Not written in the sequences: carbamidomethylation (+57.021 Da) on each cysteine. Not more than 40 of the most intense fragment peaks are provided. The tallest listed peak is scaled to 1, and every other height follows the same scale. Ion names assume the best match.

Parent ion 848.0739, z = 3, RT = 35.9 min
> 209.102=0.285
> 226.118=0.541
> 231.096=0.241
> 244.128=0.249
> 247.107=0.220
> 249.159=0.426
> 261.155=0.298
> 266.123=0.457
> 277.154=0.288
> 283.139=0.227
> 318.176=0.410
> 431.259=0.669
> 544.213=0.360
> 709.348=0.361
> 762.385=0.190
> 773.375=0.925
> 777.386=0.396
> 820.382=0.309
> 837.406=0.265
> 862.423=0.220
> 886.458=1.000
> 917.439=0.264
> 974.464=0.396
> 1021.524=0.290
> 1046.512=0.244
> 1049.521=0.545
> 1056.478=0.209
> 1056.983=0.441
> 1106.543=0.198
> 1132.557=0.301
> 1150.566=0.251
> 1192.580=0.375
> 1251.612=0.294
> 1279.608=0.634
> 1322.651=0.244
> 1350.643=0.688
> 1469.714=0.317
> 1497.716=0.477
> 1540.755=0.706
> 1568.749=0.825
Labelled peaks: y2 at 261.155, y3 at 318.176, y4 at 431.259, y6 at 709.348, y7 at 837.406, y8 at 974.464, b7 at 773.375, b8 at 886.458, b9 at 1049.521, b10 at 1150.566, b11 at 1279.608, b12 at 1350.643, b13 at 1497.716, b14 at 1568.749, b16++ at 917.439, b18++ at 1056.478, y2-NH3 at 244.128, y7-NH3 at 820.382, b10-H2O at 1132.557, a9 at 1021.524, a11 at 1251.612, a12 at 1322.651, a13 at 1469.714, a14 at 1540.755, int AH at 209.102, int TE at 231.096, int LY-CO at 249.159, int HQ at 266.123, int LY at 277.154, int HQYD at 544.213, b18++ 13C at 1056.983
Proposed sequence: TGTDRIELYTEAFAHQYDLGNK
ID confidence: 0.99
Lower-ranked matches: none
PTMs: none
Molecular formula: C112H168N30O38
Monoisotopic mass: 2541.2136 Da
Precursor mass error: -5.4 ppm
Intensity explained: 84%
Bond coverage: 13 of 21
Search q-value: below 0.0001
Protein match: Pyridoxine 5'-phosphate synthase (pdxJ, A5FJ95)
Protein positions: 145-166
Organism: Flavobacterium johnsoniae

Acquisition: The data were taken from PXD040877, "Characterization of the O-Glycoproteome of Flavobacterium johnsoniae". The sample derives from Flavobacterium johnsoniae UW101. Experimental condition: strain: UW101; material: soluble fraction; extract: SDS-PAGE gel bands, trypsin digest. The proteins were cleaved with trypsin. Recorded on Orbitrap Fusion Lumos.